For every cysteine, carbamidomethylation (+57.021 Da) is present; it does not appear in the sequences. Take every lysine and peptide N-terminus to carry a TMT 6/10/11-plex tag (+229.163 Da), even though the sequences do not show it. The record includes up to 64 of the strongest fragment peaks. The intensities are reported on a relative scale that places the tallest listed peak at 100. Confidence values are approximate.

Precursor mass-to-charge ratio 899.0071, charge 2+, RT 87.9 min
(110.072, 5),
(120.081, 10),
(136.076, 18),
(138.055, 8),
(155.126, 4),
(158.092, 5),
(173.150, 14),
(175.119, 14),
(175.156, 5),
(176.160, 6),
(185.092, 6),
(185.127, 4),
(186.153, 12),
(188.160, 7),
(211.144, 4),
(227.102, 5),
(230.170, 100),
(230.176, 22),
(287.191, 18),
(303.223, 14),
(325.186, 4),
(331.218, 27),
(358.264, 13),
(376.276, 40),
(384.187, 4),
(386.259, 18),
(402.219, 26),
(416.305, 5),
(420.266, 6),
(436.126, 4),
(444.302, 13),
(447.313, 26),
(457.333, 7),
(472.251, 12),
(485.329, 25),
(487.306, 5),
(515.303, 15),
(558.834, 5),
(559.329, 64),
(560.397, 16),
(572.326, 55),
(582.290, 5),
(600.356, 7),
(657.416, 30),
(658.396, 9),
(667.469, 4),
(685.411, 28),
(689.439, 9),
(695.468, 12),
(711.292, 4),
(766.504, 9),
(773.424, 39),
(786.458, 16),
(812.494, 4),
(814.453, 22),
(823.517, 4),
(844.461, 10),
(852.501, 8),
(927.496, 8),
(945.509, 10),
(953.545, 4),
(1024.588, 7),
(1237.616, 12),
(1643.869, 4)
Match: TLDVDATYEIAK [0.99]
Mods: only the fixed ones; Theoretical neutral mass: 1795.9973 Da; Precursor error: +1.3 ppm; Share of listed intensity explained: 48%; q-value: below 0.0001; From protein: DNA ligase 1 (LIG1, P18858); Protein positions: 726-737; Neutral mass: 1796.000 Da; Order taken from the database: none
Labelled peaks: imm(Y) = 136.076, intact tag = 230.170, a1 = 303.223, b1 = 331.218, y1-H2O = 358.264, y1 = 376.276, a2 = 416.305, b2 = 444.302, y2 = 447.313, b3 = 559.329, y3 = 560.397, b4 = 658.396, y4 = 689.439, b5 = 773.424, b6 = 844.461, y5 = 852.501, b7-H2O = 927.496, b7 = 945.509, y6 = 953.545, y7 = 1024.588, b9 = 1237.616

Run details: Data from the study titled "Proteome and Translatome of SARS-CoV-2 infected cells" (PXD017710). Sampled organism(s): Homo sapiens. Sample details: run type: fraction series; material: cells; fraction: 3. Proteins were subjected to digestion with trypsin. Recorded with HCD fragmentation (instrument: Q Exactive HF).